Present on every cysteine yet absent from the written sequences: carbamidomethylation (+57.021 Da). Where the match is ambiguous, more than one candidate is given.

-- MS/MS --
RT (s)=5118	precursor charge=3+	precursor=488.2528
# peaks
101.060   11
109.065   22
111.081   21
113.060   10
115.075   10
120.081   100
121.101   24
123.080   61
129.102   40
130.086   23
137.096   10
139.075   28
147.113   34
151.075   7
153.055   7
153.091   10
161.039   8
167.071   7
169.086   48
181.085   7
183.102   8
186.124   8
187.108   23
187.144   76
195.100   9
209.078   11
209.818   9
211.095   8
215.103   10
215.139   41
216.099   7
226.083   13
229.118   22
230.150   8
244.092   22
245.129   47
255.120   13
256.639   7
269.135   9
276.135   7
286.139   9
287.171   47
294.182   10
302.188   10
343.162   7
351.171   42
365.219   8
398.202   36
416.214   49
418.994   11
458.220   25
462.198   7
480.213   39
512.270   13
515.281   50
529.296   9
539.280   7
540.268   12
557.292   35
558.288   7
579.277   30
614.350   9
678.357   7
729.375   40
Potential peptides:
* TLENVLDVVEGM(ox)K | 99%
Formula: C62H107N15O23S | Calculated mass: 1461.7385 Da | Precursor mass error: -1.3 ppm | Cleavages seen: 8 of 12 | Protein: Mitochondria-targeted chaperonin (CPN60_1, B7FQ72) | Protein positions: 206-218 | Order not shown by the fragments: T1-L2, E3-N4, L6-D7, G11-M12
Peaks accounted for:
187.144,a2
515.281,y5-64
416.214,y4-64
287.171,y3-64
351.171,y3
215.139,b2
129.102,y1-18
729.375,y7-64
480.213,y4
557.292,b5
147.113,y1
579.277,y5
458.220,b4
130.086,y1-17
540.268,b5-17
529.296,a5
614.350,y6-64
286.139,internal VEG
230.150,y2-64
343.162,internal ENV
539.280,b5-18
678.357,y6
462.198,y4-18

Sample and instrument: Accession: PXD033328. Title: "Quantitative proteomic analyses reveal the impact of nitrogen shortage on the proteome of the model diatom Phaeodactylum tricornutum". The origin of the sample is Phaeodactylum tricornutum. Recorded for this sample: strain: Pt1 CCMP2561; material: cells; time: 7 days. The digestion used trypsin. Fragmentation was carried out by HCD, with Q Exactive HF as the instrument.